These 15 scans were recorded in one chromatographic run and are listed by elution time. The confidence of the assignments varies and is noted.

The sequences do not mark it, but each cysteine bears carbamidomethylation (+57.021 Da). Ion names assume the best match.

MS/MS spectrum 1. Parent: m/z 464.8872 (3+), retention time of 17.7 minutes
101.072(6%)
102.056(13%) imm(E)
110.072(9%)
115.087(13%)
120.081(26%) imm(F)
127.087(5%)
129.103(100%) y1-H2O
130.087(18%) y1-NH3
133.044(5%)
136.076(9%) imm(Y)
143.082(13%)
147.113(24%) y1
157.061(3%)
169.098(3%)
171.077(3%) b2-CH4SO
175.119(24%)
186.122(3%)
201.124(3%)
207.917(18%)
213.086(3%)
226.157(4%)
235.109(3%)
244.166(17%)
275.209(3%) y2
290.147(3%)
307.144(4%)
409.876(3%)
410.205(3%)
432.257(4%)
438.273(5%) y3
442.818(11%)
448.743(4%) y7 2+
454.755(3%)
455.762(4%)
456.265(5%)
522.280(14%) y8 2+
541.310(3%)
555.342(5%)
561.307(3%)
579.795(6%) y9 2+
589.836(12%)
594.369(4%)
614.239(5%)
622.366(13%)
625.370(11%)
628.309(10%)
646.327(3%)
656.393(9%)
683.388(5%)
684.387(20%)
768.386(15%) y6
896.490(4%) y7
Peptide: M[Oxidation]SDFKSNEYKK (almost certain)

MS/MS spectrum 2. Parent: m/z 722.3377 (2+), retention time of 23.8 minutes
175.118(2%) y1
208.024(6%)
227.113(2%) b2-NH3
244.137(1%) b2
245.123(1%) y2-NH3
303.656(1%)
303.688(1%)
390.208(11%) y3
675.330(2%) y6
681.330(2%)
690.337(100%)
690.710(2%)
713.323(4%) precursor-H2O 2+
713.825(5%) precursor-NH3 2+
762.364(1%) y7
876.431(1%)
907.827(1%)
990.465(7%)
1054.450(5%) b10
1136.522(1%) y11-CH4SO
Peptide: SRFSM[Oxidation]GSGIDQSR (highly likely)

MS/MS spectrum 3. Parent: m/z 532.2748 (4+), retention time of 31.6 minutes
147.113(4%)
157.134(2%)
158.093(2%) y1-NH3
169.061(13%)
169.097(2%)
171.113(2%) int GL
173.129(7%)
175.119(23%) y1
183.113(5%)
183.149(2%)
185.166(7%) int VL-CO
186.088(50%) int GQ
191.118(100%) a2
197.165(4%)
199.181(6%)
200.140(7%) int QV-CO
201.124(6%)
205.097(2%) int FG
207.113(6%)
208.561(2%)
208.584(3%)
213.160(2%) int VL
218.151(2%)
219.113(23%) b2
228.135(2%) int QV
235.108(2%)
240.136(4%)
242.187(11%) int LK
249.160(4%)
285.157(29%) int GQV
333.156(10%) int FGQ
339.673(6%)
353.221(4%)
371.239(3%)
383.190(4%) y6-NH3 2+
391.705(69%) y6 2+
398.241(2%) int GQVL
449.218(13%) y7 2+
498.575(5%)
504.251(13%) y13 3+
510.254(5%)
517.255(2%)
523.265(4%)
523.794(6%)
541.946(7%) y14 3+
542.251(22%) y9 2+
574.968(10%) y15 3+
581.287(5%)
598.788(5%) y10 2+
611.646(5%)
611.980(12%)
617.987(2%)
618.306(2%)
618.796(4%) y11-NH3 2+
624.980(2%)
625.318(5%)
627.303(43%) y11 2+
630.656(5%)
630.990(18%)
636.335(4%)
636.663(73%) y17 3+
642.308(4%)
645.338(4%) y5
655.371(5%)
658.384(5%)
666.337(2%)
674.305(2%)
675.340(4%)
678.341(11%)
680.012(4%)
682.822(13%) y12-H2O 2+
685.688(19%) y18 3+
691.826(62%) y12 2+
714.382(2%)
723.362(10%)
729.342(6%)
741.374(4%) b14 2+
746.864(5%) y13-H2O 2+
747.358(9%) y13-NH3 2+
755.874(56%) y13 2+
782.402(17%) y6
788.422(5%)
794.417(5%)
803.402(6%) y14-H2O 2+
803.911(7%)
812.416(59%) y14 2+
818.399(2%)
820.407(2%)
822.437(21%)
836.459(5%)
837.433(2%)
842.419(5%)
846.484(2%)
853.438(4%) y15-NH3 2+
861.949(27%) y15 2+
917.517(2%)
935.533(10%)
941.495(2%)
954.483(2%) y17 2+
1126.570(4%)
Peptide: AFGQVLKEGLGEDHANRER (about even); or AFGQVLKEGIGEDHANRER (about even)

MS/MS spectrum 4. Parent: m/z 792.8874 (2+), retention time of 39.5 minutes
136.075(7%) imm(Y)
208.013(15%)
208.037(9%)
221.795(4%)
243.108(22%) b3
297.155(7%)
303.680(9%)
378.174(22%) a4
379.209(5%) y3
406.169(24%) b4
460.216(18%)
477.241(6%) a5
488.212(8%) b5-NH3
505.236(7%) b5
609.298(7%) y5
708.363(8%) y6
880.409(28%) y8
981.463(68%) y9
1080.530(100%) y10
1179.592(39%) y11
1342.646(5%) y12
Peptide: GANYVVTGDVTEFGR (almost certain)

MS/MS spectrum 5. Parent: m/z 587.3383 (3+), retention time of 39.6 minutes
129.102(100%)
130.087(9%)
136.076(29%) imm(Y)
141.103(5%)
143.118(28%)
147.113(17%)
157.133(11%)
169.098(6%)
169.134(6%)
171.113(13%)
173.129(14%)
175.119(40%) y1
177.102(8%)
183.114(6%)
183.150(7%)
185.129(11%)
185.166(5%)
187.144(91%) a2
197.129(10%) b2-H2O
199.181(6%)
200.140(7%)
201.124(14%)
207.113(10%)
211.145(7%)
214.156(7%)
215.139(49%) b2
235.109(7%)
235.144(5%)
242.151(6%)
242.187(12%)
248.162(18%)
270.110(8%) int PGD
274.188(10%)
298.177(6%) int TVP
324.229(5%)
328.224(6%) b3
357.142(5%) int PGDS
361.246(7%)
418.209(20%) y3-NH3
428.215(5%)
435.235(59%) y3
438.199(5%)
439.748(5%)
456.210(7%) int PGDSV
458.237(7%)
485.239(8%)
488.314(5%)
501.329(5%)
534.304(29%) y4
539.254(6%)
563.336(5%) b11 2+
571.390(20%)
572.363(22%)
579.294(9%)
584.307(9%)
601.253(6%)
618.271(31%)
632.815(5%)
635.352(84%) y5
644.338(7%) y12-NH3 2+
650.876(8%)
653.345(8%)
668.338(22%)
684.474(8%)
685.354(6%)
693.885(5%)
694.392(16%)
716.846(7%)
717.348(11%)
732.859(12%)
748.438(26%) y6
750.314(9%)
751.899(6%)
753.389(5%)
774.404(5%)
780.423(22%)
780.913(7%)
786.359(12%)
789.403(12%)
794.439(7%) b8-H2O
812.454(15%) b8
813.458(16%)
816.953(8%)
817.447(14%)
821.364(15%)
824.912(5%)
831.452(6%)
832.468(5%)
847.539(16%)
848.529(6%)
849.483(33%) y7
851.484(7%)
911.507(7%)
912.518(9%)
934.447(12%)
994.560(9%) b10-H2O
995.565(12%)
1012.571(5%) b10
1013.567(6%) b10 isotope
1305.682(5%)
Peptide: TLLKPGDSVTLTVPYR (almost certain)

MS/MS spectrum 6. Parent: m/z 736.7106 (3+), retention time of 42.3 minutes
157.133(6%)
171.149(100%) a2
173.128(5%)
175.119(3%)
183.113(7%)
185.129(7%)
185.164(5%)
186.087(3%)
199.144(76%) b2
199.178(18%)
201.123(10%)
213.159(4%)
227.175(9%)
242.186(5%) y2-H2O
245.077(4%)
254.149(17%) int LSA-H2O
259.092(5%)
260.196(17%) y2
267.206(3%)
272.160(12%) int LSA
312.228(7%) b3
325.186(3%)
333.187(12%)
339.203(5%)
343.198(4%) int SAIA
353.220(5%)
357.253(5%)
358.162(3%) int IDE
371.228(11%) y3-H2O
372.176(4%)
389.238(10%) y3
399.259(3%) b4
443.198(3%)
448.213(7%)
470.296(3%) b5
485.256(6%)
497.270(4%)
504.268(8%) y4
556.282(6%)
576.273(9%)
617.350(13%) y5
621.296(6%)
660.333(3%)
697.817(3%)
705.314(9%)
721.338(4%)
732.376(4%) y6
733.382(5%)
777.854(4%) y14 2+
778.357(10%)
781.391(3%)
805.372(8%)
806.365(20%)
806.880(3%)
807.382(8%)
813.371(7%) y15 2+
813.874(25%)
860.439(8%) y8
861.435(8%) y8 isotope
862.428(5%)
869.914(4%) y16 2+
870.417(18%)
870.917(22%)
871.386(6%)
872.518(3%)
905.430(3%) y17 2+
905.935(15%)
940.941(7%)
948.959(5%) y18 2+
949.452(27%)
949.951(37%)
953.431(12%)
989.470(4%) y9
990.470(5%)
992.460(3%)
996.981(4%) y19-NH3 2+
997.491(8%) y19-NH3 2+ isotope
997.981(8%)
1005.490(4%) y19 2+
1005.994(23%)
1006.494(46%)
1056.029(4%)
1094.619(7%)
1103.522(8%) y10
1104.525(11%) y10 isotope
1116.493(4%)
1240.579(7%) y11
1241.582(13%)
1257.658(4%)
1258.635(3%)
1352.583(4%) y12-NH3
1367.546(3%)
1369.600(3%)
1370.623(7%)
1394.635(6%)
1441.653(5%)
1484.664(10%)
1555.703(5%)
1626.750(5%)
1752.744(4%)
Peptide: VVLSAIANAEHNEGADIDELK (almost certain)

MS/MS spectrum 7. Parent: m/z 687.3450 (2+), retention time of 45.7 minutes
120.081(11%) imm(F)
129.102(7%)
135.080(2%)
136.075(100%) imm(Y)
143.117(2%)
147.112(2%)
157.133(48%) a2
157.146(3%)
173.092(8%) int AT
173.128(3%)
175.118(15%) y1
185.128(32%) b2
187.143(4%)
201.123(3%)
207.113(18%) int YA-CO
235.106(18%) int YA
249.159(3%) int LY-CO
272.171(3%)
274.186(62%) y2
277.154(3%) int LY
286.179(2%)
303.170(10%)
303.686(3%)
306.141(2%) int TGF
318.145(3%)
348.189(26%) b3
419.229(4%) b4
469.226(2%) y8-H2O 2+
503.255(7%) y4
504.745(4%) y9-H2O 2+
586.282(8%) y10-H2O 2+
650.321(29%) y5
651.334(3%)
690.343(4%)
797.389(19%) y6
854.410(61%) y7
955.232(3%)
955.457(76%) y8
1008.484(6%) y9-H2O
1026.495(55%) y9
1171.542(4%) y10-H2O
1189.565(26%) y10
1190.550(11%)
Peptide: ALYATGFFNDVR (almost certain)

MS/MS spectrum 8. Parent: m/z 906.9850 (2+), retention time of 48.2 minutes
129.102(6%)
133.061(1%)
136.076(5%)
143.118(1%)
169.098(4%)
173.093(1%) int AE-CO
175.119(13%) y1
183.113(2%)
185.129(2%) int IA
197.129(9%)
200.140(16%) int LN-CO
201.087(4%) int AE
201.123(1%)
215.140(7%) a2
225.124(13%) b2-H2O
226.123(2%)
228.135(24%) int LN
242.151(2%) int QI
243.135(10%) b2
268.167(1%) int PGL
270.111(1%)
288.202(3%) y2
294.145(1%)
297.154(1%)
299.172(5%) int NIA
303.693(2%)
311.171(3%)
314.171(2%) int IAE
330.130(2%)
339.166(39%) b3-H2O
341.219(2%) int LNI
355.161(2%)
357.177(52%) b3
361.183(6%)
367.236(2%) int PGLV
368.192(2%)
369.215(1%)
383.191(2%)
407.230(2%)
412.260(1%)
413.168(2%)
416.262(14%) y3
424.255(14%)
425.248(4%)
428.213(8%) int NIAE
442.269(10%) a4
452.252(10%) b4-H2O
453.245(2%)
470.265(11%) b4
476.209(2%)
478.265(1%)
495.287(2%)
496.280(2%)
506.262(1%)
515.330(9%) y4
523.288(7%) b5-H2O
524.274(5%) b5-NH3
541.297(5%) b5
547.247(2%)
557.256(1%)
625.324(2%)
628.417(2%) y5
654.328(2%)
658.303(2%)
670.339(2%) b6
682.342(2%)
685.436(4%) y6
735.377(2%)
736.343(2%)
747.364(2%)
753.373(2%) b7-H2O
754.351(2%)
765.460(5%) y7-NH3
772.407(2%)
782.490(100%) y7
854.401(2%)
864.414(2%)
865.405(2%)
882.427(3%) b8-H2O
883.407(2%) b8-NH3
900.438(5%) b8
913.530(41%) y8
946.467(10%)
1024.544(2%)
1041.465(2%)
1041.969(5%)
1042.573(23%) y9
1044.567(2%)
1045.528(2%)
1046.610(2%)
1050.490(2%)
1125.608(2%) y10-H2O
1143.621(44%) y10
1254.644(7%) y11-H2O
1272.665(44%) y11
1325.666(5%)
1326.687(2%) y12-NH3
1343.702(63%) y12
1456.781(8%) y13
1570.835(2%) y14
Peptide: ELNIAETEMPGLVQIR (almost certain)

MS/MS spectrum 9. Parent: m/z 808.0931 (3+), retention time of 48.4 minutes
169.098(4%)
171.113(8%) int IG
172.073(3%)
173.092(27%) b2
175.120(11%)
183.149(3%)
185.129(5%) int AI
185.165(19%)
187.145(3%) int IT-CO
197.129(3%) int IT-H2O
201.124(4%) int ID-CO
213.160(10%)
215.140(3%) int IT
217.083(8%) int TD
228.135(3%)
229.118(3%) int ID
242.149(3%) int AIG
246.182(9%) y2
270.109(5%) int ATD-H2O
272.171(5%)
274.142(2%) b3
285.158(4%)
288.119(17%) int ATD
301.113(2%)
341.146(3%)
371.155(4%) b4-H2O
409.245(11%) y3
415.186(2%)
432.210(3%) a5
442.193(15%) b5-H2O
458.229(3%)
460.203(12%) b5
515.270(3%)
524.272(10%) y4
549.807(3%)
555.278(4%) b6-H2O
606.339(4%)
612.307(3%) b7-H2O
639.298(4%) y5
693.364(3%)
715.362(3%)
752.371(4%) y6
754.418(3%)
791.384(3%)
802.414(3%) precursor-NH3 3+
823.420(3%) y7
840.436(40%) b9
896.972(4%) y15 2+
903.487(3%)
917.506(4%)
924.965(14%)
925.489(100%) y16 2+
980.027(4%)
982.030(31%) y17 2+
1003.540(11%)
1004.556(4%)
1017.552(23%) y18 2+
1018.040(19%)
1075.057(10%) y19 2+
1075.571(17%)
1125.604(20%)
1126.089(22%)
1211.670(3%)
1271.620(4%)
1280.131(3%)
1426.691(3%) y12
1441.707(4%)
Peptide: TATDAIGIPRPEITYAIDDYVK (almost certain)

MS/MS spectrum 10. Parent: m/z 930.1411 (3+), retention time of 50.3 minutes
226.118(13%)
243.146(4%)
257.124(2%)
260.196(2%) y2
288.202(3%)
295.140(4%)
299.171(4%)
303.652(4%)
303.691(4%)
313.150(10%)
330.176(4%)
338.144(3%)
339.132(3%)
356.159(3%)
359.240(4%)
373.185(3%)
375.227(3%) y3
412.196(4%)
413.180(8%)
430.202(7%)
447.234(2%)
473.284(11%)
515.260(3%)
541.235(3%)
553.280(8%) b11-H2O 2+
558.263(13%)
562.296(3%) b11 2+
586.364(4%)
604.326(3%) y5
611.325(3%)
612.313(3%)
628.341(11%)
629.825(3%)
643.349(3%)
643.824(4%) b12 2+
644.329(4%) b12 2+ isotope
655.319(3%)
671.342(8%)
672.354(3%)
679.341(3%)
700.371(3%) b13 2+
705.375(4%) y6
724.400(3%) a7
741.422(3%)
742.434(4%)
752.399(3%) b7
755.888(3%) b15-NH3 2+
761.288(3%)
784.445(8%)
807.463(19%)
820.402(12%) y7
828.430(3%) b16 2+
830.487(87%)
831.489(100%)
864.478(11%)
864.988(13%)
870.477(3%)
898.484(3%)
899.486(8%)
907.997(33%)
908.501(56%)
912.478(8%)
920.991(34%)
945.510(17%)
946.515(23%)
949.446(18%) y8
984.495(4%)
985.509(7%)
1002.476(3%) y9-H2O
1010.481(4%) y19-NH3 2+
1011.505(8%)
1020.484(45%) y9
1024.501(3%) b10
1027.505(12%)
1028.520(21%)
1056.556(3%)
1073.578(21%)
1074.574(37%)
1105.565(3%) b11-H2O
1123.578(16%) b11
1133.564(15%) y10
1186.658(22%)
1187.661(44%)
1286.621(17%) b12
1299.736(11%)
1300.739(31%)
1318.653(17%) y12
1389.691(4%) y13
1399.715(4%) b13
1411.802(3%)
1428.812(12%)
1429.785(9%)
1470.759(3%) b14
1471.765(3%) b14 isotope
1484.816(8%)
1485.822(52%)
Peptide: LSETAIHNGTVYLAGQIAEDTTQDIK (almost certain)

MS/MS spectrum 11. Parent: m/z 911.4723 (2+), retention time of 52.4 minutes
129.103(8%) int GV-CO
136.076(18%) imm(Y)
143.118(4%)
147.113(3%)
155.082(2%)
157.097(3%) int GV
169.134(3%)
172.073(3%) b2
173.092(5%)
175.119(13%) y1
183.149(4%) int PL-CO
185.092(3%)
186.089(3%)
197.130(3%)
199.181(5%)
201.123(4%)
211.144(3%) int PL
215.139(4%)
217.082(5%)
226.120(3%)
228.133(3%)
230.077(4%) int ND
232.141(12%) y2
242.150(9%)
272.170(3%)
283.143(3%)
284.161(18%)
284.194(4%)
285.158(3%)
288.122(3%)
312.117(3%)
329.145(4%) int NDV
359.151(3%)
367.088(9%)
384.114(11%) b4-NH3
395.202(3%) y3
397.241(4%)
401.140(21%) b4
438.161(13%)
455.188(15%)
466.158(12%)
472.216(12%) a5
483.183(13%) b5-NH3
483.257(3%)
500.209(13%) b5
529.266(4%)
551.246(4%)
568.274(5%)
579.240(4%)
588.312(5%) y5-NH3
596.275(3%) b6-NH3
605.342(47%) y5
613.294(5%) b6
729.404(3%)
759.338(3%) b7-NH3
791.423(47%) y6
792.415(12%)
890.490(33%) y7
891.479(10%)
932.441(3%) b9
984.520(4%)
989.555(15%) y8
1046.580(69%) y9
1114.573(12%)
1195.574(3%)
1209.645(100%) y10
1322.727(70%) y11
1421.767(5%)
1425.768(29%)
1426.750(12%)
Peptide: GNNDVIYGVVWPLYGR (almost certain)

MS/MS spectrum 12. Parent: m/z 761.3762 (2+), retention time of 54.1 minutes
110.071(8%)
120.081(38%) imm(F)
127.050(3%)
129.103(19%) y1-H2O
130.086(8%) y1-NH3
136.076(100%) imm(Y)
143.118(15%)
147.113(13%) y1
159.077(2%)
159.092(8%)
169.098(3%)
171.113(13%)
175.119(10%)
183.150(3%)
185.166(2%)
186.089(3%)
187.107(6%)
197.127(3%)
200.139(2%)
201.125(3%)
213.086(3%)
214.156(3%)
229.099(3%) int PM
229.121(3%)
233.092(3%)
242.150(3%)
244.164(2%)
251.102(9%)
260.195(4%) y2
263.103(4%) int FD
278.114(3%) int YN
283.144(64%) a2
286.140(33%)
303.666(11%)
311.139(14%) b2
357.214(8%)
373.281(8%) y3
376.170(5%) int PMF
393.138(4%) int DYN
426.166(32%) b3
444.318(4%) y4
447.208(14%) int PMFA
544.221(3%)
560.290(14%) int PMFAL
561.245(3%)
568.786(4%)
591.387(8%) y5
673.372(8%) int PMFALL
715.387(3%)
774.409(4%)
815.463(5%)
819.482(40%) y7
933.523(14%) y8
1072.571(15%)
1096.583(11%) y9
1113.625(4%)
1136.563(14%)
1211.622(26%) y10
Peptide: YFDYNPMFALLK (almost certain)

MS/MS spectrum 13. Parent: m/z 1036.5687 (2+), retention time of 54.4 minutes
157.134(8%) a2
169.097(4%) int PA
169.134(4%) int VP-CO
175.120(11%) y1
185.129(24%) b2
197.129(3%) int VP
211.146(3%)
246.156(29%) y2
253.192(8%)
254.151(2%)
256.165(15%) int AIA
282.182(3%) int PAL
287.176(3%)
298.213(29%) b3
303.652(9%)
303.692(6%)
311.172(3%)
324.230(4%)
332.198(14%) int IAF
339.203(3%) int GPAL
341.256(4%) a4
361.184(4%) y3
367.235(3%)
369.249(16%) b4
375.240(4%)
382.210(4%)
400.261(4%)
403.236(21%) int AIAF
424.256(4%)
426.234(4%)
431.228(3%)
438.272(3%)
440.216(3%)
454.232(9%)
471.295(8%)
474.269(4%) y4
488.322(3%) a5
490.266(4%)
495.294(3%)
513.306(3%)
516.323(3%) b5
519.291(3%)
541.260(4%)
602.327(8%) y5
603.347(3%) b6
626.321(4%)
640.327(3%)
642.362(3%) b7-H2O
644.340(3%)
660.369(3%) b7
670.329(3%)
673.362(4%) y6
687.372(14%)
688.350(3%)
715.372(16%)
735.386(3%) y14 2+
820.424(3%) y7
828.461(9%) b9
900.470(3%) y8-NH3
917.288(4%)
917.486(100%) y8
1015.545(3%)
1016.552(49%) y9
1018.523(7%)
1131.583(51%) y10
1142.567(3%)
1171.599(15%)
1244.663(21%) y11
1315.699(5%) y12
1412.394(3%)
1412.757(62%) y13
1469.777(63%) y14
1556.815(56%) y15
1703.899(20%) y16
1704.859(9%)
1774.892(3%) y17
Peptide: IAIAFSGPALDVPFAQLDAR (almost certain)

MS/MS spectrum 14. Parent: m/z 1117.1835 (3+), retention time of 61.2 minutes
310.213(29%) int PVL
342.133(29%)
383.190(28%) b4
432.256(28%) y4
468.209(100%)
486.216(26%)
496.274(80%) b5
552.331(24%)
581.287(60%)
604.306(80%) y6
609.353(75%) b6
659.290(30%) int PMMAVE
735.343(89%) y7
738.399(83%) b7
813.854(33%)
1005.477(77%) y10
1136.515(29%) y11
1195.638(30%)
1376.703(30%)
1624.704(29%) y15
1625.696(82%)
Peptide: ADPVLLEPMMAVEVETPEDFMGNVMGDLSGR (highly likely)

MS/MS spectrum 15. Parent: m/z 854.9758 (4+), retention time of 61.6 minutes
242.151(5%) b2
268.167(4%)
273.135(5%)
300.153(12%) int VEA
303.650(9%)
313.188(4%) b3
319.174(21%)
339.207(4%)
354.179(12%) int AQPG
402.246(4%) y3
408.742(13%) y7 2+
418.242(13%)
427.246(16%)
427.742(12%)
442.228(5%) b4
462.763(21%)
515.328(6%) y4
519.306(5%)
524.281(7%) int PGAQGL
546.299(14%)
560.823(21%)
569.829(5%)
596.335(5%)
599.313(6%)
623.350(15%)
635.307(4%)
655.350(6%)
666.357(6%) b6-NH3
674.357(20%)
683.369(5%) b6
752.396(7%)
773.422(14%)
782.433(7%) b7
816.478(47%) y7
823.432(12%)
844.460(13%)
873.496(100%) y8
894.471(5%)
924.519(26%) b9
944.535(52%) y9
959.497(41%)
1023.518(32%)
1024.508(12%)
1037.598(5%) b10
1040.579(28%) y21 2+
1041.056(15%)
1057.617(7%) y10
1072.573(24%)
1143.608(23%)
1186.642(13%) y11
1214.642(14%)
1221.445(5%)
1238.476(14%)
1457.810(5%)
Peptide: QLAEQIVAALTAQPGAQGLVEAAEIAGPGFINLR (highly likely)

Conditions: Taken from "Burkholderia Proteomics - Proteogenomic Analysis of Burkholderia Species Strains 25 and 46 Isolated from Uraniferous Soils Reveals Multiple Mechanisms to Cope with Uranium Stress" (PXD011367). Sample from Burkholderia sp. H5.7(2011). Experimental condition: strain: SRS-46; genome: SAMN08567954; material: cells; treatment: untreated (no uranium); dose: 0 µM uranium; time: 1 day; medium: 4 M medium with 0.04% yeast extract. The digesting enzyme was trypsin. The instrument was Q Exactive.